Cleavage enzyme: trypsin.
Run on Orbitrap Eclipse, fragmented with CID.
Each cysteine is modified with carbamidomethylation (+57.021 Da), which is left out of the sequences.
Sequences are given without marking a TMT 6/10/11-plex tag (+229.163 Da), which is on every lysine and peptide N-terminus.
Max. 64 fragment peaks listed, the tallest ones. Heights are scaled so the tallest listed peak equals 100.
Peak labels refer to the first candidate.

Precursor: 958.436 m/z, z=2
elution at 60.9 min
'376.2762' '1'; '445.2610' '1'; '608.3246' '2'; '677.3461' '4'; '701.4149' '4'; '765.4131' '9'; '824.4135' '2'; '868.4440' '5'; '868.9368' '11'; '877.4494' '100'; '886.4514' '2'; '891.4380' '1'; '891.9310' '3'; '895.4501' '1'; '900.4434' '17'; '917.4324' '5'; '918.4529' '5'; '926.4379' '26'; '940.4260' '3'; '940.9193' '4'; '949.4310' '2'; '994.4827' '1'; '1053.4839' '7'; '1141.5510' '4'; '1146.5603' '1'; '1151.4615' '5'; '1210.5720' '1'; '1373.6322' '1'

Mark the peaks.
ion	m/z
y1 +K	376.2762
y4 +NM(ox)Q	765.4131
y6 +ND	994.4827
y7 +F	1141.5510
b2 +TN	445.2610
b3 +Y	608.3246
b7	1151.4615
y4-CH4SO	701.4149
y8-H3PO4	1210.5720
y9-H3PO4	1373.6322
b4-H3PO4	677.3461
b5-H3PO4	824.4135
b7-H3PO4	1053.4839
p-CH4SO²⁺	926.4379
p-H2O²⁺	949.4310

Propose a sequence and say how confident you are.
* TNYS(ph)FNDNM(ox)QK [99%]

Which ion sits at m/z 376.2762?
Peak m/z 376.2762 -> y1: the last residue (K), charge 1+.

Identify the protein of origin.
J domain-containing protein (PF3D7_1142100, Q8IHU4), residues 2653 to 2663.

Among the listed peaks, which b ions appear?
b2, b3 and b7.